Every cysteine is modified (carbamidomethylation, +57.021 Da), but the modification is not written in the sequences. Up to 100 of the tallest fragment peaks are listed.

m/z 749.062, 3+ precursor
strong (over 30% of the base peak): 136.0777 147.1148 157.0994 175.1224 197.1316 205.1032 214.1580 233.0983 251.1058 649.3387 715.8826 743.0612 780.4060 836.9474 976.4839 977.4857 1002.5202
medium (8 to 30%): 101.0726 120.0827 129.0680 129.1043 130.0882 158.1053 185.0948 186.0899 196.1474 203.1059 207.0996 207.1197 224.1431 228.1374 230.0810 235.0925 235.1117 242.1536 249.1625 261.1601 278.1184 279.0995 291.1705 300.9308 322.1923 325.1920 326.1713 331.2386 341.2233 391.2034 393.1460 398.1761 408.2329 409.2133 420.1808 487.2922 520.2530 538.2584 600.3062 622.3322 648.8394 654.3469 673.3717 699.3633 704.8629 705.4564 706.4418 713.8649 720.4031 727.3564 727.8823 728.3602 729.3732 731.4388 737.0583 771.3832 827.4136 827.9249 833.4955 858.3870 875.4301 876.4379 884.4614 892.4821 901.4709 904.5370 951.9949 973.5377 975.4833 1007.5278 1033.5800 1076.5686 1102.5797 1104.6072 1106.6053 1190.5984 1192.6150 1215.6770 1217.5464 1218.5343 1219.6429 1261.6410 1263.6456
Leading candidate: QITTEIESQIESGRWPVGSK
How sure: secure
Formula: C97H157N27O34; Calculated mass: 2244.1386 Da; Bonds covered: 12 of 19; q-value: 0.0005; Residues whose order the peaks leave open: Q1-I2, S8-I10, S12-R14, P16-V17, G18-S19
Fragment matches: a1 101.0726, y1-H2O 129.1043, y1-NH3 130.0882, y1 147.1148, a2 214.1580, b2-H2O 224.1431, b2 242.1536, y3 291.1705, b3-H2O 325.1920, y5 487.2922, y6 673.3717, y13(2+) 715.8826, precursor-H2O(3+) 743.0612, y14(2+) 780.4060, y15(2+) 836.9474, y16(2+) 901.4709, y17(2+) 951.9949, y9 973.5377, y18(2+) 1002.5202, y10 1102.5797

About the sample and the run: Conditions of this sample: material: bacterial cells; medium: meat simulation medium; time: exponential growth phase. Digested with trypsin. Spectra were recorded on Q Exactive HF-X using HCD fragmentation.